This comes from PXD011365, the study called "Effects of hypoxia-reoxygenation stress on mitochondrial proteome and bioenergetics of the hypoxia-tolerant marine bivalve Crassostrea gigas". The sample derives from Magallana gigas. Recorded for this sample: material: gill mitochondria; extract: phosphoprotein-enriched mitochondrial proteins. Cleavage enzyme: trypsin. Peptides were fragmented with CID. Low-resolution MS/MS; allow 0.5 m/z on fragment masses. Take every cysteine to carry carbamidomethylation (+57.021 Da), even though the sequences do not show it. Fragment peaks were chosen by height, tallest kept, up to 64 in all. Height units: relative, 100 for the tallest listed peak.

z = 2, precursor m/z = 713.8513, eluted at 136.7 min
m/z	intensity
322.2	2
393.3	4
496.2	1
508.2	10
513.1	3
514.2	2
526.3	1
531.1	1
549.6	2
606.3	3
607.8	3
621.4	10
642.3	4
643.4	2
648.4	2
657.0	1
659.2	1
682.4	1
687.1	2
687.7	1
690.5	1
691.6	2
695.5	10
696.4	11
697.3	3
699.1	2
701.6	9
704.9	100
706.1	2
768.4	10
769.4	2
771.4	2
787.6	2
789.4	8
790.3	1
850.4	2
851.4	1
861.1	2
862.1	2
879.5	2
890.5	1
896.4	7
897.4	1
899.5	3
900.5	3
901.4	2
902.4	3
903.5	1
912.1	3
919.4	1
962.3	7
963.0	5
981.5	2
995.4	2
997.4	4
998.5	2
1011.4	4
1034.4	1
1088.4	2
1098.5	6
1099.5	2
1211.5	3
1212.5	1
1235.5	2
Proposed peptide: QSLSDQFLDAFR
Match confidence: secure, 99%
Monoisotopic mass: 1425.6888 Da | Mass error: -0.6 ppm | Share of listed intensity explained: 63%
Peak identities:
ion	m/z
y2	322.2
y3	393.3
y4	508.2
y5	621.4
y6	768.4
y7	896.4
y8	1011.4
y9	1098.5
y10	1211.5
y10^2	606.3
b5-H2O	513.1
b6-NH3	642.3
b7-NH3	789.4
b8-NH3	902.4
b10-NH3	1088.4
parent-H2O^2	704.9
b6-NH3+i	643.4
y6+i	769.4
b7-NH3+i	790.3
y7+i	897.4
b8-NH3+i	903.5
y9+i	1099.5
y10+i	1212.5